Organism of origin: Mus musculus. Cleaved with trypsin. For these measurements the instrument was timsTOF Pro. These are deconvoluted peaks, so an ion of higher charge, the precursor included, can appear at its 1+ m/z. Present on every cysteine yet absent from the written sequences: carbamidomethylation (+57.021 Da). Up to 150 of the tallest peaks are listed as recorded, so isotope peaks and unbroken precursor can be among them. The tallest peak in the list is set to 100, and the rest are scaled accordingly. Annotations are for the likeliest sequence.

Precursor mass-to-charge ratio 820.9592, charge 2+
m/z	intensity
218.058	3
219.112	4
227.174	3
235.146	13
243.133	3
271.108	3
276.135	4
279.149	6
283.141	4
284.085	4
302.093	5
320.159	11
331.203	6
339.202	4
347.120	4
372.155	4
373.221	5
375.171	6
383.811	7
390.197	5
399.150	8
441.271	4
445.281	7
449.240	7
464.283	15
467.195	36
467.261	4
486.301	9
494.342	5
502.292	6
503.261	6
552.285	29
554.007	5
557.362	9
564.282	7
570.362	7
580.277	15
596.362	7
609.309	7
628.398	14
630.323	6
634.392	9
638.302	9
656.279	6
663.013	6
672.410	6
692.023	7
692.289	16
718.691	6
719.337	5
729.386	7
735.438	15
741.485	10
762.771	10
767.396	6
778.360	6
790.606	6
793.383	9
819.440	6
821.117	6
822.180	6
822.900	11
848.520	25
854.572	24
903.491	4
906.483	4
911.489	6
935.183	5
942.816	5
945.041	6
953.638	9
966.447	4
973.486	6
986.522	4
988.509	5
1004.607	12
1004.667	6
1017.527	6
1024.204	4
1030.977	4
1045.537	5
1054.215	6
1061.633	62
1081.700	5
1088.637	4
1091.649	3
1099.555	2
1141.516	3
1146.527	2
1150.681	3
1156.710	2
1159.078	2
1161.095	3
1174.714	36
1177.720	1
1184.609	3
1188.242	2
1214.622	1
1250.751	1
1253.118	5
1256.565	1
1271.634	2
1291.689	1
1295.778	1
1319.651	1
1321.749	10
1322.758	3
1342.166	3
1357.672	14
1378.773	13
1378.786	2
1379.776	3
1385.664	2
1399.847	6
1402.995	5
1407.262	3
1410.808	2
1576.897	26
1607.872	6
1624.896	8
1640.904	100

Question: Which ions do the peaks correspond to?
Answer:
- y4, 464.283
- y6 +GL, 634.392
- y7 +T, 735.438
- y8 +L, 848.520
- y10 +GV, 1004.607
- y11 +G, 1061.633
- y12 +I, 1174.714
- y13 +M[Oxidation], 1321.749
- y14 +G, 1378.773
- b3 +YVG, 320.159
- b4 +M[Oxidation], 467.195
- b5 +I, 580.277
- b8 +GGV, 793.383
- y12-H2O, 1156.710
- b7-CH4SO, 630.323
- b8-CH4SO, 729.386
- a2, 235.146
- a5, 552.285
- prec, 1640.904
- GM[Oxidation]IG internal, 375.171
- y13 M+1, 1322.758
- y14 M+1, 1379.776

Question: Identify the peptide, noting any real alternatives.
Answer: YVGM[Oxidation]IGGVLTGLLFGK, 99%

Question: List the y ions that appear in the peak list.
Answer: y4, y6, y7, y8, y10, y11, y12, y13 and y14.